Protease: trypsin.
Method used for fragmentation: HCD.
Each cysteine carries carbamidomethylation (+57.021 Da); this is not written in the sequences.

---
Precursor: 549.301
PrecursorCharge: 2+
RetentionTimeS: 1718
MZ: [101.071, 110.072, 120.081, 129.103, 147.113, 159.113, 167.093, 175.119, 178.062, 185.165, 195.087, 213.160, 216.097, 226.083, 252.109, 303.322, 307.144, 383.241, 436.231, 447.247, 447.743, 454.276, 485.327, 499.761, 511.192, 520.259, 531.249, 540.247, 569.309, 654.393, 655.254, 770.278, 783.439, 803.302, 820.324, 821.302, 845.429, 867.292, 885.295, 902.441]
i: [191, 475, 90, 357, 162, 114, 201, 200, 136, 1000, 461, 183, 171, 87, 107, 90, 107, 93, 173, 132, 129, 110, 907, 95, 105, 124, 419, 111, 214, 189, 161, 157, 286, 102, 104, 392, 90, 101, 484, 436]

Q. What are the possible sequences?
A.
1) VSQETVAHVK, 0.99

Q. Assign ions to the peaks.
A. 101.071 -> immonium Q | 110.072 -> immonium H | 129.103 -> y1-H2O | 147.113 -> y1 | 159.113 -> a2 | 383.241 -> y3 | 447.247 -> y8-H2O 2+ | 447.743 -> y8-NH3 2+ | 454.276 -> y4 | 499.761 -> y9 2+ | 654.393 -> y6 | 783.439 -> y7

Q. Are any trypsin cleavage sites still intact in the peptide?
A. No.